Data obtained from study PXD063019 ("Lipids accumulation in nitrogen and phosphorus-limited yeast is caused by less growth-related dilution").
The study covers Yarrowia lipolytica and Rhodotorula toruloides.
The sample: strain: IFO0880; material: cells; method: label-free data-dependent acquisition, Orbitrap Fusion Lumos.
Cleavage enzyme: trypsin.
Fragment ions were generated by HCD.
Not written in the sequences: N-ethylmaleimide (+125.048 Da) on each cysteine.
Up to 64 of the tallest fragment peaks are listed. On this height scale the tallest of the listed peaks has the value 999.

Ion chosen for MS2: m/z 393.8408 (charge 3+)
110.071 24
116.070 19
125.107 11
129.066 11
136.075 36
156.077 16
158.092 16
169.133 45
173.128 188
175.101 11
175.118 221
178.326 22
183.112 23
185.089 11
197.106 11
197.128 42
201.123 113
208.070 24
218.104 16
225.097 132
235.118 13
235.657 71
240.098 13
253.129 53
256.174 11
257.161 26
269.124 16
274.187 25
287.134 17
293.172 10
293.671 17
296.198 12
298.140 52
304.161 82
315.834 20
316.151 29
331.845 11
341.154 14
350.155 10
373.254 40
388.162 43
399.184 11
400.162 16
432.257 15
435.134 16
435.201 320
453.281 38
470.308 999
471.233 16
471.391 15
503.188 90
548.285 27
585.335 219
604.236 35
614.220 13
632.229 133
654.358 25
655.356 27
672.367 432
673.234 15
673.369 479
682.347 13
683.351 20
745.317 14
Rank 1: SHYDEIMER
Estimated probability: 0.99
Modifications: none | Elemental formula: C49H74N14O18S | Theoretical neutral mass: 1178.5026 Da | Precursor error: -1.7 ppm | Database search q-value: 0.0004 | From protein: Aminopeptidase (FGENESH: predicted gene_1.624, A0A0K3C7F8) | Residues: 855-863 | Taxon: Rhodotorula toruloides | Stretches of unproven order: S1-H2
Fragment annotation: Imm-H 110.071, Imm-Y 136.075, y1-NH3 158.092, y1 175.118, a2 197.106, y3++ 218.104, b2 225.097, y2-NH3 287.134, y2 304.161, b3 388.162, y3 435.201, b4 503.188, y4 548.285, a5 604.236, b5-H2O 614.220, b5 632.229, b6 745.317